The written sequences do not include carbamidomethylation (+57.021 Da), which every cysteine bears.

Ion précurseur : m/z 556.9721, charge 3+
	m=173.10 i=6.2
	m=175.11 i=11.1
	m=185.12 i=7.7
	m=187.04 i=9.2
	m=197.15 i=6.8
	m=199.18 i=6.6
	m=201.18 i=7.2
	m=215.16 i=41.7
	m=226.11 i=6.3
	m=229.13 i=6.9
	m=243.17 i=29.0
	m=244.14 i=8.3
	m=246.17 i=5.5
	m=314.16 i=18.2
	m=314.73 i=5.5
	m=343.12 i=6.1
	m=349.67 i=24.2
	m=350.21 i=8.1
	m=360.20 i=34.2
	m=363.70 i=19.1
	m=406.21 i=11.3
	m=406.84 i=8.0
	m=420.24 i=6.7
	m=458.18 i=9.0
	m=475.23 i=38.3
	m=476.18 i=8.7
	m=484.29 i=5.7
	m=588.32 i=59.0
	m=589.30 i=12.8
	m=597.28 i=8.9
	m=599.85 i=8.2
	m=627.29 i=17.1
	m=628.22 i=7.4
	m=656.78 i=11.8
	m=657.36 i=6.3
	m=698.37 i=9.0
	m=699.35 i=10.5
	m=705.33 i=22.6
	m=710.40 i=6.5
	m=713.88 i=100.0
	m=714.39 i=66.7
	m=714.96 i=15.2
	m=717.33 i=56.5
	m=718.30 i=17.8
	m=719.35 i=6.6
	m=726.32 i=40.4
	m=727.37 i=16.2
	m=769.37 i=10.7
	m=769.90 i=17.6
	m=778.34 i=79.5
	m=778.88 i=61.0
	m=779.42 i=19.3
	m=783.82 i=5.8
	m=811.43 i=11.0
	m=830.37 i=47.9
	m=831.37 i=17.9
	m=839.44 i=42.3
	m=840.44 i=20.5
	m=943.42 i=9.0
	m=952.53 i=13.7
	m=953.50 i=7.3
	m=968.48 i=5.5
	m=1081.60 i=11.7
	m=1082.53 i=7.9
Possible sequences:
* IENNRVILEIDNAR [0.99]
Modified residues: none | Formula: C70H121N23O24 | Calculated monoisotopic mass: 1667.8955 Da | Precursor mass error: -0.6 ppm | Bonds covered: 13 of 13 | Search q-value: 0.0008 | Source protein: Keratin, type I cytoskeletal 13 (KRT13, P13646) | Location: 171-184 | Species: Homo sapiens | Observed mass: 1667.894 Da | Peptide ends: one end was not made by the enzyme | Stretches of unproven order: none
Fragment annotation: {"y12++": 713.88, "y13++": 778.34, "y5": 588.32, "y6": 717.33, "y7": 830.37, "b7": 839.44, "a2": 215.16, "b6": 726.32, "y4": 475.23, "y3": 360.20, "b2": 243.17, "b7 iso1": 840.44, "b6++": 363.70, "b5++": 314.16, "y7 iso1": 831.37, "y6 iso1": 718.30, "b5": 627.29, "b6 iso1": 727.37, "b8": 952.53, "y5 iso1": 589.30, "y11++": 656.78, "b9": 1081.60, "y1": 175.11, "y13-H2O++": 769.37, "y6-H2O": 699.35, "y8": 943.42, "a6": 698.37, "y4-NH3": 458.18, "y4 iso1": 476.18, "y10++": 599.85, "y7-H2O++": 406.84, "b9 iso1": 1082.53, "b5 iso1": 628.22, "b8 iso1": 953.50, "y2-NH3": 229.13, "b7++": 420.24, "y3-NH3": 343.12, "y2": 246.17}

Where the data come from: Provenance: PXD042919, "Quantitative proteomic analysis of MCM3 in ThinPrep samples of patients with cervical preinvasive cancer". Taxon: Homo sapiens. Protein digestion was performed with trypsin. Fragment m/z values are accurate only to about 0.5.